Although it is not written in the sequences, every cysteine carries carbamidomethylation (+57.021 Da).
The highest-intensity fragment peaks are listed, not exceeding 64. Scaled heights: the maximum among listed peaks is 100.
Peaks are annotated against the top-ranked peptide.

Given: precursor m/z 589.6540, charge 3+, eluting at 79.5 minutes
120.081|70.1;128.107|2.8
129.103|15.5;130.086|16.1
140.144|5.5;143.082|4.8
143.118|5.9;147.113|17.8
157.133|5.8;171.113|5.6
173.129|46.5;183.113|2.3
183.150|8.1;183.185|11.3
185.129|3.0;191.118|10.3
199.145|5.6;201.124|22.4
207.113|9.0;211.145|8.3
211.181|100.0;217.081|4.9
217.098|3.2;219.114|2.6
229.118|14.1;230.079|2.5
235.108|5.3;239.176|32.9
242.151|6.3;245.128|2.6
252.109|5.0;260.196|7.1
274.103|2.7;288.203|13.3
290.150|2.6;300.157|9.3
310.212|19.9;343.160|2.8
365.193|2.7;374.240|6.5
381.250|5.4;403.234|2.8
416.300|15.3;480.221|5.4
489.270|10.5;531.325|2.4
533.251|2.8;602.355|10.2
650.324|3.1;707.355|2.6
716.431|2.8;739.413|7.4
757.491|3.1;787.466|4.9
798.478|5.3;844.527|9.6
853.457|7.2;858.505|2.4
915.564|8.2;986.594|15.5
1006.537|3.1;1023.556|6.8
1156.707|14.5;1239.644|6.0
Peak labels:
147.113  y1
260.196  y2
374.240  y3
489.270  y4
602.355  y5
739.413  y6
853.457  y7
1023.556  y9
1239.644  y11
239.176  b2
310.212  b3
381.250  b4
129.103  y1-18
130.086  y1-17
1006.537  y9-17
211.181  a2
143.082  internal AA
143.118  internal GL-28
157.133  internal LA-28
171.113  internal GL
185.129  internal LA
191.118  internal AF-28
201.124  internal LD-28
207.113  internal FS-28
217.081  internal SE
217.098  internal FS-18
219.114  internal AF
229.118  internal LD
230.079  internal DN
235.108  internal FS
252.109  internal NH
274.103  internal SEG
290.150  internal AAF
300.157  internal EGL
343.160  internal LDN
365.193  internal LNH
403.234  internal LAAF
480.221  internal NHLD
120.081  imm F
Peptide call: (+26)-VLAAFSEGLNHLDNLK 90%
Modified residues: an acetaldehyde adduct on the N-terminus; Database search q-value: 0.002; Order not shown by the fragments: V1-L2, S6-E7, G8-L9

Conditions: The digestion used trypsin. MS2 spectra: HCD, acquired on Q Exactive.